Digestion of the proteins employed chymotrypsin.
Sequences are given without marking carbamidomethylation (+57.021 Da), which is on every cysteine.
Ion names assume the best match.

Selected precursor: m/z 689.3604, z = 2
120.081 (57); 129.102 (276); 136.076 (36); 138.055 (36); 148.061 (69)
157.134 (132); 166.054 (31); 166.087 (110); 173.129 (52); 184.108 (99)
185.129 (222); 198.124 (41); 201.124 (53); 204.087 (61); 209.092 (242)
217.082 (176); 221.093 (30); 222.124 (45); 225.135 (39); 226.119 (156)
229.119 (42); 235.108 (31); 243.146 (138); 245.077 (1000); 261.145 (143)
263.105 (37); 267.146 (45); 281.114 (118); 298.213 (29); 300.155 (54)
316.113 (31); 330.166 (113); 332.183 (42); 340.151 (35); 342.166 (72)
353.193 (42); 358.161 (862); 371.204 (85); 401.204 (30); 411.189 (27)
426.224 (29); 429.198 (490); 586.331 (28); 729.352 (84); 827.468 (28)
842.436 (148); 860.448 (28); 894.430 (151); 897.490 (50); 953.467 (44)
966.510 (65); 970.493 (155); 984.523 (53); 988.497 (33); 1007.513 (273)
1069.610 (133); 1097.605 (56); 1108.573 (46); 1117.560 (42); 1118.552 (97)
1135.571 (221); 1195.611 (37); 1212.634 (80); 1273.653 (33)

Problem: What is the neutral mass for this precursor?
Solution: M = (m/z − 1.00728) × 2 = 1376.706 Da.

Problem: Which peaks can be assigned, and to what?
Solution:
y1	166.087
y2	281.114
y8	894.430
y9	1007.513
y10	1135.571
b2	243.146
b3	371.204
b8	897.490
b9	984.523
b10	1097.605
b11	1212.634
y2-H2O	263.105
y10-H2O	1117.560
y10-NH3	1118.552
b2-H2O	225.135
b2-NH3	226.119
b3-H2O	353.193
b9-H2O	966.510
b11-NH3	1195.611
a10	1069.610
int. ESI	330.166
int. AESI	401.204
Imm-F	120.081

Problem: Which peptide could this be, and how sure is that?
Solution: NKQLGRAESIDF
Certainty: 99%
Other candidates: n/a

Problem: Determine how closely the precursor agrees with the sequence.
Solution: +1.0 ppm, based on a calculated m/z of 689.3597.

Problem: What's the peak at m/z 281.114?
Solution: Ion y2 is the peak at m/z 281.114: the last 2 residues (DF), charge 1+.

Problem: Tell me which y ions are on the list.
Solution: y1, y2, y8, y9 and y10.